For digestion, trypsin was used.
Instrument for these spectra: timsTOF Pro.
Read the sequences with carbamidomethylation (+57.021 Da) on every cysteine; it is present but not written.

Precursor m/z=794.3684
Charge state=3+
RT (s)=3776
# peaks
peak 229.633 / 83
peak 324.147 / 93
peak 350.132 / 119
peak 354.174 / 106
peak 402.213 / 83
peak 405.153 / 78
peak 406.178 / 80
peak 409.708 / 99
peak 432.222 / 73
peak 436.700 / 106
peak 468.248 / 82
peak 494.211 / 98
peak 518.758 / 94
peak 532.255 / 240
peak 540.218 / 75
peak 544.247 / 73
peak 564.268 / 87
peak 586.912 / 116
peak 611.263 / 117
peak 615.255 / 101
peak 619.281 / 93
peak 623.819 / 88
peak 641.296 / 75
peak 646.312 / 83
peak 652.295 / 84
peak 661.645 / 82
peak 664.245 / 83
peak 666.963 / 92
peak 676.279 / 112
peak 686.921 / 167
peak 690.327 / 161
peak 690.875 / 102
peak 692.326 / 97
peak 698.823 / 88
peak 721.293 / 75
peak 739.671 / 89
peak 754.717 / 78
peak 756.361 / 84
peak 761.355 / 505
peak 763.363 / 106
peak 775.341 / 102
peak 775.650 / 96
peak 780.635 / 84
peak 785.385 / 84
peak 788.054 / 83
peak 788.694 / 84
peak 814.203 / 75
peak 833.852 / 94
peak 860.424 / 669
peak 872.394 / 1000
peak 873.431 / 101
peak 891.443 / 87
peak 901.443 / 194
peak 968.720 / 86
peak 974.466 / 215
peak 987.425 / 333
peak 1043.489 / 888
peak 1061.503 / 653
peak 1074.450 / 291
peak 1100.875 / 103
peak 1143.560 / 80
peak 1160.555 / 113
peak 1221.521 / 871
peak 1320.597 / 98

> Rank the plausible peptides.
1) KSCSVQAVNSVFSDPCFGTYK - confident

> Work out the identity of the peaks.
mz,ion
350.13,internal FSD
436.70,y7++
468.25,y4
494.21,y8++
544.25,b5-H2O
611.26,y10++
652.30,y11-NH3++
690.33,b6
761.36,b7
775.34,y6
788.69,precursor-NH3+++
860.42,b8
872.39,y7
974.47,b9
987.43,y8
1043.49,b10-H2O
1061.50,b10
1074.45,y9
1143.56,b11-NH3
1160.56,b11
1221.52,y10
1320.60,y11

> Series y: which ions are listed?
y4, y6, y7, y8, y9, y10 and y11.

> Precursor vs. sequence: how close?
That is an error of +0.3 ppm, since the calculated m/z is 794.3682.

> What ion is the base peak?
Identity of m/z 872.394: y7 - the last 7 residues (PCFGTYK), charge 1+.

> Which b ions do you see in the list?
b6, b7, b8, b9, b10 and b11.